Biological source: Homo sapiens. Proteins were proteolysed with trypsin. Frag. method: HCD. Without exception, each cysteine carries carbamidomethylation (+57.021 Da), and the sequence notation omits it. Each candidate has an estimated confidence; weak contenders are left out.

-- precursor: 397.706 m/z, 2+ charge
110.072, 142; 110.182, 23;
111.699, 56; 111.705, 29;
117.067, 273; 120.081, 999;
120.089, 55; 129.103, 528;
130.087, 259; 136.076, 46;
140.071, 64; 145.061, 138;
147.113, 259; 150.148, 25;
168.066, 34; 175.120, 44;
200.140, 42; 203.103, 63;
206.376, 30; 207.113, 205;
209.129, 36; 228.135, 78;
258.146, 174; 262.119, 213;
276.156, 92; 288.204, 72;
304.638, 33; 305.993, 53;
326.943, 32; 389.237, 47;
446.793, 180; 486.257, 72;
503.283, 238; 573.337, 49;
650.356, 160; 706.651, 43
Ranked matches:
1. [Carbamyl]-TFNLEK [almost certain, 99%]
Modifications: carbamylation on the N-terminus
Formula: C35H55N9O12
Calculated monoisotopic mass: 793.3970 Da
Matched intensity: 73%
Source protein: Non-POU domain-containing octamer-binding protein (NONO, Q15233)
Position in protein: 6-11
Organism: Homo sapiens
Observed mass: 793.397 Da
Order not fixed by the main ion series: none
Peak assignments:
| m/z | ion |
|---|---|
| 147.113 | y1 |
| 276.156 | y2 |
| 389.237 | y3 |
| 503.283 | y4 |
| 650.356 | y5 |
| 145.061 | b1 |
| 129.103 | y1-H2O |
| 130.087 | y1-NH3 |
| 258.146 | y2-H2O |
| 486.257 | y4-NH3 |
| 117.067 | a1 |
| 200.140 | internal NL-CO |
| 228.135 | internal NL |
| 262.119 | internal FN |
| 120.081 | F immonium |